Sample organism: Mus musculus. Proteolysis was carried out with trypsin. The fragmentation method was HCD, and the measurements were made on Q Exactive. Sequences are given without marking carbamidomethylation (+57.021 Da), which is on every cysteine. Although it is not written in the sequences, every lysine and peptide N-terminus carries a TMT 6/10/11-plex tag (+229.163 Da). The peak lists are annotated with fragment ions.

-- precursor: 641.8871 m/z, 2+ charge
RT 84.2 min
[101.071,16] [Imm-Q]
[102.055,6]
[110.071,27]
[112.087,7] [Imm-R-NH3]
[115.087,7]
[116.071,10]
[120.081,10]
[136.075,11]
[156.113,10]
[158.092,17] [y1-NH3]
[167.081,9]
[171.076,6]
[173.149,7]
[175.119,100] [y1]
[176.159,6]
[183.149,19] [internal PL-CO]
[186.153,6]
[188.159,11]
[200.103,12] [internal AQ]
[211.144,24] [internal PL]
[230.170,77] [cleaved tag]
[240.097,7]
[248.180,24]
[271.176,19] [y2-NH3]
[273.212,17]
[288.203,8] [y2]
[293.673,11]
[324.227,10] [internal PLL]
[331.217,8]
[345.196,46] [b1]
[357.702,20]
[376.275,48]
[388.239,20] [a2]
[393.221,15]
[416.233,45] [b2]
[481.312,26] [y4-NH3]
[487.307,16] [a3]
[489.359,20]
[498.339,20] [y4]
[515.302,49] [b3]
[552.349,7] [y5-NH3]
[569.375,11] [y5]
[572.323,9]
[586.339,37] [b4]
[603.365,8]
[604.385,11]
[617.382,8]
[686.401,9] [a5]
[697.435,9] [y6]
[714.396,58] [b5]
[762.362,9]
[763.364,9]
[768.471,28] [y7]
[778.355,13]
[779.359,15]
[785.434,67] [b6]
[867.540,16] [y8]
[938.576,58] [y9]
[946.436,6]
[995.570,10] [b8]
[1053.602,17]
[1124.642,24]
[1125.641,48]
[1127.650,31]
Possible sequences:
1. DAVAQAPLLR (prob. 0.99)
Modified residues: only the fixed ones | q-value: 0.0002 | Protein match: PHD and RING finger domain-containing protein 1 (Phrf1, A6H619) | Organism: Mus musculus | Measured neutral mass: 1281.760 Da